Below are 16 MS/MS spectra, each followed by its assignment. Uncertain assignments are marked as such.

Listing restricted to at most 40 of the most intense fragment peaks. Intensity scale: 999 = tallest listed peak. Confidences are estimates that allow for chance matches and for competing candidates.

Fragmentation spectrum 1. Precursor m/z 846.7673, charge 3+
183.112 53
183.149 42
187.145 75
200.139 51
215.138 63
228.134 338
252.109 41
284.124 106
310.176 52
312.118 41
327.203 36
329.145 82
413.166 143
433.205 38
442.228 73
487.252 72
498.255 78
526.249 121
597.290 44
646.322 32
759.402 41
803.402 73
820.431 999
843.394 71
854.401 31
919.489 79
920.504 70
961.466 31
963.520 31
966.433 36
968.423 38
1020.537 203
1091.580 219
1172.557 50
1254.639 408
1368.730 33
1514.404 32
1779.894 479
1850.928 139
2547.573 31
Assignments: y2+ at 310.176, y6+ at 820.431, y7+ at 919.489, y8+ at 1020.537, y9+ at 1091.580, y10+ at 1254.639, y15+ at 1779.894, y16+ at 1850.928, b2+ at 228.134, b3+ at 327.203, b4+ at 442.228, b7+ at 759.402, y6-NH3+ at 803.402, a2+ at 200.139, internal PGE at 284.124, internal NVD at 329.145, internal PGEE at 413.166, internal DVFA at 433.205, internal PGEEI at 526.249
Candidate: INVDVFAPGEEIYATVPNNK(cam)YK [70%]

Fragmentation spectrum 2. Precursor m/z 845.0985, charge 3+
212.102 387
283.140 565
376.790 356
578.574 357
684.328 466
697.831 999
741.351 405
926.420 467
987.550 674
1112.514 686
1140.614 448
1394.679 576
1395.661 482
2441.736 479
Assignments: y8+ at 926.420, y10+ at 1112.514, y13+ at 1394.679, y13++ at 697.831, internal PNA at 283.140
Candidate: VKDIVTADPSLPNASVQN(deam)GTQYSK [35%]; VKDIVTADPSLPNASVQNGTQ(deam)YSK [20%]

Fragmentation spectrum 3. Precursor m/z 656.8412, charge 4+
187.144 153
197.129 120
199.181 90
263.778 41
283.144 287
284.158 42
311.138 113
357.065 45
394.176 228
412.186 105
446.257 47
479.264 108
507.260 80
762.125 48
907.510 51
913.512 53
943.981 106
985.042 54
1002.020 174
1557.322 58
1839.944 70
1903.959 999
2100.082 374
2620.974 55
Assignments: y4+ at 446.257, y18+ at 1903.959, y19++ at 1002.020, y20+ at 2100.082, b2+ at 311.138, b3+ at 412.186, b3-H2O+ at 394.176, b4-H2O+ at 507.260, a2+ at 283.144, internal PV at 197.129
Candidate: FYTIPVN(deam)GGNATEIKDTKDILADK [65%]; FYTIPVNGGN(deam)ATEIKDTKDILADK [10%]

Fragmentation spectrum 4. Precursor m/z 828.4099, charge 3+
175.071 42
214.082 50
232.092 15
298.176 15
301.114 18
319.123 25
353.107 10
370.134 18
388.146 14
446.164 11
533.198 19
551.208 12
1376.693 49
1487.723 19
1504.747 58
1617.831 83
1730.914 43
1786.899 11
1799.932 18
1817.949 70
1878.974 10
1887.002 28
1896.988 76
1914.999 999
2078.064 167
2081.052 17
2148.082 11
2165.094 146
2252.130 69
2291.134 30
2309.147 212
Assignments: none
Candidate: none found

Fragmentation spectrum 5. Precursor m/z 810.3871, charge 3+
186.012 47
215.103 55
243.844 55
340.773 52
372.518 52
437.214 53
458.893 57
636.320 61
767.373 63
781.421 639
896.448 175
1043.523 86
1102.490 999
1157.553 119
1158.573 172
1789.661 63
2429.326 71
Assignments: y6+ at 781.421, y7+ at 896.448, y8+ at 1043.523, y9+ at 1157.553, b10+ at 1102.490, internal VD at 215.103
Candidate: TN(deam)GVKEEEVDVANFDPNYFLK [90%]

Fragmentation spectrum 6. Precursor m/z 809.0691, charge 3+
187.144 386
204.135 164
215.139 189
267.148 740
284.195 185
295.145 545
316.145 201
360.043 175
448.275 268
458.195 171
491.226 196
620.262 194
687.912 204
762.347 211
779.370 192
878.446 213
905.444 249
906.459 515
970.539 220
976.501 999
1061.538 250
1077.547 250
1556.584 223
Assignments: y4+ at 448.275, y8+ at 905.444, y9+ at 976.501, y10+ at 1077.547, b2+ at 295.145, b7+ at 779.370, b7-NH3+ at 762.347, a2+ at 267.148, internal LGI at 284.195
Candidate: FFAENLGILDNNTADD(cam)AVTTVK [20%]; FFAENLGILDNNTAD(cam)DAVTTVK [20%]

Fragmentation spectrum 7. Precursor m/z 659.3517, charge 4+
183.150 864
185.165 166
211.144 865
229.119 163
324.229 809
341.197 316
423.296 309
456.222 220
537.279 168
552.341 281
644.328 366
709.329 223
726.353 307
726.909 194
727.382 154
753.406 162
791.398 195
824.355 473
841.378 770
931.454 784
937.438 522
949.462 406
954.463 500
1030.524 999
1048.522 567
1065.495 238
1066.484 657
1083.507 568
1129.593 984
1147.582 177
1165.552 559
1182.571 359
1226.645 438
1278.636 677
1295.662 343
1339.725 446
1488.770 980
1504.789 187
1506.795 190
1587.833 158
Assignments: none
Candidate: unassigned

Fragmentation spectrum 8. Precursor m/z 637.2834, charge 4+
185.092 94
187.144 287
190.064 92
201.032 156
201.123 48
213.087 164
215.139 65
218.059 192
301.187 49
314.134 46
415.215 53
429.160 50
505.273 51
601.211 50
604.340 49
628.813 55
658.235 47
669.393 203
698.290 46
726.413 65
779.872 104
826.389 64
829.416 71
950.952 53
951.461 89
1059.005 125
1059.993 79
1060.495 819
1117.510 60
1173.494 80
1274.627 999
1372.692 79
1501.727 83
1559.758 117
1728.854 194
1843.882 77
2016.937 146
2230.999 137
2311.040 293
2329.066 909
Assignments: y3+ at 301.187, y7+ at 669.393, y8+ at 829.416, y8++ at 415.215, y12+ at 1372.692, y14++ at 779.872, y16+ at 1728.854, y17+ at 1843.882, y18++ at 950.952, y20++ at 1059.005, y22+ at 2329.066, b2+ at 218.059, y22-H2O+ at 2311.040, a2+ at 190.064, internal PDT at 314.134, internal PDTD at 429.160, internal PDTDGD at 601.211, y18++ isotope at 951.461
Candidate: GC(cam)PDTDGDGIADKD(cam)DKC(cam)PTVAGPK [10%]; GC(cam)PDTDGDGIADKDD(cam)KC(cam)PTVAGPK [10%]

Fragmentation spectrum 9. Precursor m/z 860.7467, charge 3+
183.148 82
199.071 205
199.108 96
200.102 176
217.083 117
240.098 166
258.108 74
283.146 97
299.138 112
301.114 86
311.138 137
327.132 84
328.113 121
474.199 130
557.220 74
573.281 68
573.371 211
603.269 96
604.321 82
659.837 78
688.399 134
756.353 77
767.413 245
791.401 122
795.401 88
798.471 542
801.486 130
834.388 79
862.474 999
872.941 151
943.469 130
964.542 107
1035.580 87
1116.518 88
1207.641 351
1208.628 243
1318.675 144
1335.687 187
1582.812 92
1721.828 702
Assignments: y5+ at 573.371, y6+ at 688.399, y7+ at 801.486, y8+ at 964.542, y9+ at 1035.580, y11+ at 1207.641, y11++ at 604.321, y12+ at 1335.687, y15++ at 872.941, b2+ at 217.083, y12-NH3+ at 1318.675, y12-NH3++ at 659.837, b2-H2O+ at 199.071, b3-H2O+ at 328.113, internal QGN(deam) at 301.114, internal YYF at 474.199
Candidate: DTEQAQYYFVQGN(deam)AYLDLANKK [90%]

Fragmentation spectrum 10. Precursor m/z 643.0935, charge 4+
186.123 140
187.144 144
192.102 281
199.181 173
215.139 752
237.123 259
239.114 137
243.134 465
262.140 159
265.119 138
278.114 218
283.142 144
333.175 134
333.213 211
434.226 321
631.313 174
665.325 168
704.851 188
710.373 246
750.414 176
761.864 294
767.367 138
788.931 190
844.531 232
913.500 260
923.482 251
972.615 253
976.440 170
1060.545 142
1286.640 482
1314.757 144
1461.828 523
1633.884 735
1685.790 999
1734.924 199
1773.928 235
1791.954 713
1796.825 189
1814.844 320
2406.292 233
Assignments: y3+ at 333.213, y9+ at 972.615, y12+ at 1314.757, y13+ at 1461.828, y14++ at 788.931, y15+ at 1633.884, y16+ at 1734.924, y17+ at 1791.954, y22+ at 2406.292, b2+ at 265.119, b5+ at 665.325, y4-NH3++ at 215.139, y17-H2O+ at 1773.928, a2+ at 237.123
Candidate: YTNK(cam)TLGTGDFENVKDGLLISVK [40%]; (cam)-YTNKTLGTGDFENVKDGLLISVK [30%]

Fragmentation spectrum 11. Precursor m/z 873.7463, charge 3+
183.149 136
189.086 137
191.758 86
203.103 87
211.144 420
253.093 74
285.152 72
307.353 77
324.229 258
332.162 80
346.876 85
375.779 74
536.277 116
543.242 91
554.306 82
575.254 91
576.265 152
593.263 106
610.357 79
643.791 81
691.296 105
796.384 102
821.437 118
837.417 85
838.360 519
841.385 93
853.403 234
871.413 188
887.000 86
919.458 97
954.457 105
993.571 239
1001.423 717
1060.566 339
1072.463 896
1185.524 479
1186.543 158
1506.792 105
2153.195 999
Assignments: y5+ at 576.265, y6+ at 691.296, y7+ at 838.360, y8+ at 1001.423, y9+ at 1072.463, y10+ at 1185.524, y10++ at 593.263, b2+ at 189.086
Candidate: TSSYATGPANLGNSLIAYFN(deam)ENDAK [85%]

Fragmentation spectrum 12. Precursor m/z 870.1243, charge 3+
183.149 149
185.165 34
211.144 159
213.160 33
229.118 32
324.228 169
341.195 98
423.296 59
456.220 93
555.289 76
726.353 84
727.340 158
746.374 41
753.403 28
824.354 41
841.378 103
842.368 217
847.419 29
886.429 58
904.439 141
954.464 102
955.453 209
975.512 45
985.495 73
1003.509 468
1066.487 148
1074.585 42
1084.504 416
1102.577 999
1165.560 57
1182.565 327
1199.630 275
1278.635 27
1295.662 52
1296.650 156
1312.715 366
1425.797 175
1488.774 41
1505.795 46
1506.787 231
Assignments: none
Candidate: unknown

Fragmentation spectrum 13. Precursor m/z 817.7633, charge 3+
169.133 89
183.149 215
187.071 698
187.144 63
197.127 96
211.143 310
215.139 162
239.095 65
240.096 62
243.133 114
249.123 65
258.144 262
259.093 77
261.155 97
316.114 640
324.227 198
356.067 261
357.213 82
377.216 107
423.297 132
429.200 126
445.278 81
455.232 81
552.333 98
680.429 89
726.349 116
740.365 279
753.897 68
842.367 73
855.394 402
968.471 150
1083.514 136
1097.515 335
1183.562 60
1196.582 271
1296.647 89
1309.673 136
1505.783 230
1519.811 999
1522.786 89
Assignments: none
Candidate: no peptide assigned

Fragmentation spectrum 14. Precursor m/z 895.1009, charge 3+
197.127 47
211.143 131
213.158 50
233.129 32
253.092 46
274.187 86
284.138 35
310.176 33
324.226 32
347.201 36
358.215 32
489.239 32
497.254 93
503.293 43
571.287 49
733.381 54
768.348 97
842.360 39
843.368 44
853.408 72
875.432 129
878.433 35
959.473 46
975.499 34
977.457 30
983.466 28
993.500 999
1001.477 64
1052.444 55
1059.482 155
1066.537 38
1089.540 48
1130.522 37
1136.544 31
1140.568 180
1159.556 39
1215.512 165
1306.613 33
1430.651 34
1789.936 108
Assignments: y3+ at 347.201, y5+ at 503.293, y7+ at 733.381, y9+ at 993.500, y9++ at 497.254, y10+ at 1140.568, y18++ at 977.457, y24++ at 1306.613, b10+ at 1001.477, b11+ at 1130.522, b14+ at 1430.651, y8-H2O+ at 878.433, y9-H2O+ at 975.499, b10-H2O+ at 983.466
Candidate: ASPFLDVN(deam)GVEGDQLFPYTEGVATR [85%]

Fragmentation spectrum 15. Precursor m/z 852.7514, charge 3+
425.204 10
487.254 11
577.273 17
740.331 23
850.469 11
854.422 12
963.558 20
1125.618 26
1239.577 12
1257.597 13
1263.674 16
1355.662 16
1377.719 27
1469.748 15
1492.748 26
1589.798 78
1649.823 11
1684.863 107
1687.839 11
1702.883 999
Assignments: none
Candidate: no confident match

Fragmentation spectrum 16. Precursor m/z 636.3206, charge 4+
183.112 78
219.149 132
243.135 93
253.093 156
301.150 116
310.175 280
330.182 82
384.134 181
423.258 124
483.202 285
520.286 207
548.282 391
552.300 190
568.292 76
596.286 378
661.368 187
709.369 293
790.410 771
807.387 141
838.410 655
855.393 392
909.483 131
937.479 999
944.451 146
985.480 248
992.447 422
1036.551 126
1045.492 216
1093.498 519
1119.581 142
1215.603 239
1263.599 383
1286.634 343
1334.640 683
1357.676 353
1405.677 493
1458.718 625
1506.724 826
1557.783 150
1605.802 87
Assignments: y2+ at 310.175, y3+ at 423.258, y4+ at 552.300, y7+ at 855.393, y8+ at 992.447, y9+ at 1093.498, y11+ at 1263.599, y12+ at 1334.640, y13+ at 1405.677, y14+ at 1506.724, y15+ at 1605.802, b2+ at 253.093, b3+ at 384.134, b4+ at 483.202, b5+ at 596.286, b6+ at 709.369, b7+ at 838.410, b8+ at 937.479, b9+ at 1036.551, b10-H2O+ at 1119.581, a5+ at 568.292, a8+ at 909.483, internal LE at 243.135, internal TAAG at 301.150
Candidate: DHMVLLEVVTAAGITHGMDELYK [75%]

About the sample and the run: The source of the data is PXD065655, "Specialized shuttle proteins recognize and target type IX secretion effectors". The sample analysed here came from Flavobacterium johnsoniae. The digesting enzyme was trypsin. Acquisition was done on Q Exactive Plus. Note that fragments of known charge are reported as if singly charged.